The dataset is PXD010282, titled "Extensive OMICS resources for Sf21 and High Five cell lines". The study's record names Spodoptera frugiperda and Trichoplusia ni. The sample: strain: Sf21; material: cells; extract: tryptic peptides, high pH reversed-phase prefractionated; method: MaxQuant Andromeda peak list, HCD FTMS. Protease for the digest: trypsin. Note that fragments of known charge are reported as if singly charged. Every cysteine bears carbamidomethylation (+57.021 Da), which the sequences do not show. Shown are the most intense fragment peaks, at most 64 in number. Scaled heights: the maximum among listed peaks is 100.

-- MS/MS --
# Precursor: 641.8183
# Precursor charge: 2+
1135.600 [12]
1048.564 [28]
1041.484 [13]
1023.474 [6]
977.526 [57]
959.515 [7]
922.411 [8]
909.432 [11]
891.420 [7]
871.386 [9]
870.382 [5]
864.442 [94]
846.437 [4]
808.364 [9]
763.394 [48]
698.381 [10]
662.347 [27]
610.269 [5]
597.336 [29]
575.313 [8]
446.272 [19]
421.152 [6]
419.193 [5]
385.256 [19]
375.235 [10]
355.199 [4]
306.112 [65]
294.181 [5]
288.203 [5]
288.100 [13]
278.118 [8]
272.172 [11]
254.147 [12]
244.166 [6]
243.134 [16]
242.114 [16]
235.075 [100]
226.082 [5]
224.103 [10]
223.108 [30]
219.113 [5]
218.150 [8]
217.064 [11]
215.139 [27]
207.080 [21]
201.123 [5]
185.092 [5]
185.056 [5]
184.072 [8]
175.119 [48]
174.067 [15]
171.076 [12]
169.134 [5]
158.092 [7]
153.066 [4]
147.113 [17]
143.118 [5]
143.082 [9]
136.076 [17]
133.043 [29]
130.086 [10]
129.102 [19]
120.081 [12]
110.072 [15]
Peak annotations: 175.119 (y(1) +R) | 288.203 (y(2) +L) | 375.235 (y(3) +S) | 446.272 (y(4) +A) | 575.313 (y(5) +E) | 662.347 (y(6) +S) | 763.394 (y(7) +T) | 864.442 (y(8) +T) | 977.526 (y(9) +L) | 1048.564 (y(10) +A) | 1135.600 (y(11) +S) | 235.075 (b(2) +M(+15.99)S) | 306.112 (b(3) +A) | 419.193 (b(4) +L) | 158.092 (y(1)-NH3) | 846.437 (y(8)-H2O) | 959.515 (y(9)-H2O) | 171.076 (b(2)-CH4SO) | 217.064 (b(2)-H2O) | 242.114 (b(3)-CH4SO) | 288.100 (b(3)-H2O) | 355.199 (b(4)-CH4SO) | 207.080 (a(2)) | 278.118 (a(3)) | 201.123 (internal-SL) | 215.139 (internal-LT)
Ranking:
1. M(+15.99)SALTTSEASLR [99%]
PTMs: oxidation on M1
Formula: C51H91N15O21S
Calculated mass: 1281.6235 Da
Error: -1.1 ppm
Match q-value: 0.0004
Precursor neutral mass: 1281.622 Da
Order not shown by the fragments: none